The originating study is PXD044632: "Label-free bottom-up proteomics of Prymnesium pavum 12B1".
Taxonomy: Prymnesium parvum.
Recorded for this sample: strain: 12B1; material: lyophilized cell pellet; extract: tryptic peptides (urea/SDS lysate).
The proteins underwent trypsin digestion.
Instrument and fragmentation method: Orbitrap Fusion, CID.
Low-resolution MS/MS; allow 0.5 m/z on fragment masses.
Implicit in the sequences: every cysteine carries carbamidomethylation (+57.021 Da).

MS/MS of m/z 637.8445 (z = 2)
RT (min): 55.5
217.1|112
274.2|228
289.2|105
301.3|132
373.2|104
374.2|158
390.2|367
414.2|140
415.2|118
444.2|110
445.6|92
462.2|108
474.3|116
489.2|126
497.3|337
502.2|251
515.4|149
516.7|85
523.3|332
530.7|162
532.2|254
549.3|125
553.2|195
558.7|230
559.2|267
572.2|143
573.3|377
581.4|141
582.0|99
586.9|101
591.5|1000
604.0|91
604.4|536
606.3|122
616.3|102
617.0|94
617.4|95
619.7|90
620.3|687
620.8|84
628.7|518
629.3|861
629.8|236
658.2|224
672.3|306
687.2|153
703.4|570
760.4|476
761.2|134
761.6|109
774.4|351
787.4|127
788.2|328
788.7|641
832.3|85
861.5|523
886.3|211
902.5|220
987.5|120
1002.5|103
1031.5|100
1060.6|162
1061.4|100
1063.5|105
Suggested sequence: ITAGATGMQAVVR, 99%
PTMs: none | Formula: C53H95N17O17S | Calculated monoisotopic mass: 1273.6813 Da | Mass error: -5.3 ppm | Bonds covered: 8 of 12 | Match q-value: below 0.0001 | Species: Prymnesium parvum
Peak identities:
274.2 y2
373.2 y3
414.2 b5
444.2 y4
497.3 b6-18
515.4 b6
530.7 y11^2+
572.2 b7 or y5
581.4 y12^2+
628.7 parent-18^2+
703.4 y6
760.4 y7
861.5 y8
902.5 b10
1060.6 y11
1061.4 y11 iso1